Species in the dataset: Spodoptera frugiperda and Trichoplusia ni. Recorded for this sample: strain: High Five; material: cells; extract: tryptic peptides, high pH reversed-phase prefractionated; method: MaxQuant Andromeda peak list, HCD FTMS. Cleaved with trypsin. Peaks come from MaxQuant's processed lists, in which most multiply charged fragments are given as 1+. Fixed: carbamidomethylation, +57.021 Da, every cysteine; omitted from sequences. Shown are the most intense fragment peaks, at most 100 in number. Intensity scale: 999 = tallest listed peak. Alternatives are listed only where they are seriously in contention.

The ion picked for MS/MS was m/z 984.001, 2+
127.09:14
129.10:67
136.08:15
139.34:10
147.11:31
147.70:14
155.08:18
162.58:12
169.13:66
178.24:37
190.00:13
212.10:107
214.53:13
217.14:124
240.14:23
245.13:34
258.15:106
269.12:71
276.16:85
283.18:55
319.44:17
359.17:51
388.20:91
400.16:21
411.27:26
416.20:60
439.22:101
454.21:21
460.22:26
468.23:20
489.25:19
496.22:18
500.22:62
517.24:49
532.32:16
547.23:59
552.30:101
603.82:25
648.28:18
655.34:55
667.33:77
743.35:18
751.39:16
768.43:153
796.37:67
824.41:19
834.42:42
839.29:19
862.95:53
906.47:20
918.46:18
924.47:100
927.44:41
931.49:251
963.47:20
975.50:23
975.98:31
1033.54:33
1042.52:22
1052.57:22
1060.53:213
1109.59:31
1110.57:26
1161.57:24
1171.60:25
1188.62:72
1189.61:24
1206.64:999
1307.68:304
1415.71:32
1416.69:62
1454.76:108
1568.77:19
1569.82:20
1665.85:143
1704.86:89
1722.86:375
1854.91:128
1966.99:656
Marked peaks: 1206.64: y(10); 1966.99: prec; 1722.86: y(15); 1307.68: y(11); 1665.85: y(14); 217.14: a(2); 1454.76: y(12); 212.10: internal PN; 258.15: y(2)-H2O; 439.22: y(3); 552.30: y(4); 924.47: y(7); 1704.86: y(15)-H2O; 276.16: y(2); 667.33: y(5); 1188.62: y(10)-H2O; 269.12: internal GPN; 129.10: y(1)-H2O; 796.37: y(6); 416.20: internal GPNF; 283.18: internal PGK; 655.34: internal PGKKED; 359.17: internal PNF; 927.44: y(16)++; 245.13: b(2); 1415.71: b(13); 1109.59: y(9); 147.11: y(1); 460.22: internal PNFT; 411.27: internal PGKK; 603.82: y(10)++; 1189.61: y(10)-NH3; 975.50: prec-NH3++; 1052.57: y(8); 400.16: internal MGPN; 906.47: y(7)-H2O; 1568.77: y(13); 824.41: y(14)-H2O++; 743.35: b(7)-H2O; 918.46: y(16)-H2O++; 155.08: internal GP; 496.22: b(5)-NH3; 136.08: Y immonium; 127.09: internal GP-CO
Best match: IMGPNFTPGKKEDLYEK (very high)
Modifications: none
Monoisotopic mass: 1965.9870 Da
Order not shown by the fragments: none